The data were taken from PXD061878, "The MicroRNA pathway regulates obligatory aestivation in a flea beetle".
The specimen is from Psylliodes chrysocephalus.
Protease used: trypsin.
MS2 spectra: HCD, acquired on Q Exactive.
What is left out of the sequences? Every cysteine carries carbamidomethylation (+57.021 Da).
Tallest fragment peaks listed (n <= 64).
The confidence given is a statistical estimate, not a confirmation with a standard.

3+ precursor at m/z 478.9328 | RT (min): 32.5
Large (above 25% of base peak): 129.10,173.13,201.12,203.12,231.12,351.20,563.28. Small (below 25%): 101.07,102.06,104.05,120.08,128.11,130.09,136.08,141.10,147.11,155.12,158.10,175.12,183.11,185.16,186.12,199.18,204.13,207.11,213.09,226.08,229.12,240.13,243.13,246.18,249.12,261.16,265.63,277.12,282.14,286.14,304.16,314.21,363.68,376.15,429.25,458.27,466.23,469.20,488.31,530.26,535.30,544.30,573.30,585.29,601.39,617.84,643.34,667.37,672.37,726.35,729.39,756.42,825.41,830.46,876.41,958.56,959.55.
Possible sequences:
#1 TVFEKNDLEIVK: 99%
Modified residues: none
Elemental formula: C65H107N15O21
Precursor mass error: -0.0 ppm
Bond coverage: 9 of 11
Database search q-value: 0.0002
Protein: Uncharacterized protein (PSYICH_LOCUS14928, A0A9P0GMS7)
Precursor neutral mass: 1433.777 Da
Residues the ladder does not order: N6-D7, E9-I10
Fragment ions: 102.06 = imm E; 120.08 = imm F; 129.10 = y1-H2O; 130.09 = y1-NH3; 147.11 = y1; 173.13 = a2; 183.11 = b2-H2O; 201.12 = b2; 246.18 = y2; 488.31 = y4; 530.26 = b9-NH3 2+; 535.30 = y9-H2O 2+; 544.30 = y9 2+; 601.39 = y5; 617.84 = y10 2+; 667.37 = y11 2+; 830.46 = y7; 958.56 = y8